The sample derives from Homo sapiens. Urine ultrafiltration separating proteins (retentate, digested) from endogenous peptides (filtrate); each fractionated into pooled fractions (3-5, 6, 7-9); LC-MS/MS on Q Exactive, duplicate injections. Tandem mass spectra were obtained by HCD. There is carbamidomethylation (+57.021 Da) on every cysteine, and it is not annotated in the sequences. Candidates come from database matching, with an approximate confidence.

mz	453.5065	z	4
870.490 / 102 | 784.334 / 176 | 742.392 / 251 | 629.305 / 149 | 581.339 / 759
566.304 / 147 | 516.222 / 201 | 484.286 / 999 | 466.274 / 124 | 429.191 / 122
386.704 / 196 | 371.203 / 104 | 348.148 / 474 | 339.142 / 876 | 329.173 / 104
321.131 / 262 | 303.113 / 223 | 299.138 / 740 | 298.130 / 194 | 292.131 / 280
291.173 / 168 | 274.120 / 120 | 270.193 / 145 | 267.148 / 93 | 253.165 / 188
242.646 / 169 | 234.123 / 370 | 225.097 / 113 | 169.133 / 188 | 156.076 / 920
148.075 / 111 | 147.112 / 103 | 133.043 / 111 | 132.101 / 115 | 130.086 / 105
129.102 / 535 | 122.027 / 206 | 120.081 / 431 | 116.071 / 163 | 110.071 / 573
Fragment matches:
- immonium H, 110.071
- immonium F, 120.081
- y1+, 132.101
- immonium C(cam), 133.043
- internal-SH, 225.097
- b4++, 242.646
- b2-NH3+, 253.165
- b2+, 270.193
- y2-H2O+, 274.120
- b5++, 291.173
- y2+, 292.131
- internal-RVD, 371.203
- y3+, 429.191
- b4-H2O+, 466.274
- b4+, 484.286
- y4+, 516.222
- y9++, 566.304
- b5+, 581.339
- y5+, 629.305
- y6+, 742.392
- y7+, 870.490
Candidate: LRVDPVNFKLLSHCL [secure, 99%]
Modifications: only the fixed ones; Chemical formula: C82H135N23O21S; Monoisotopic mass: 1809.9924 Da; Error: +2.5 ppm; Intensity explained: 47%; Cleavages seen: 11 of 14; Measured neutral mass: 1809.997 Da; Residues whose order the peaks leave open: L1-R2, V3-D4, N7-F8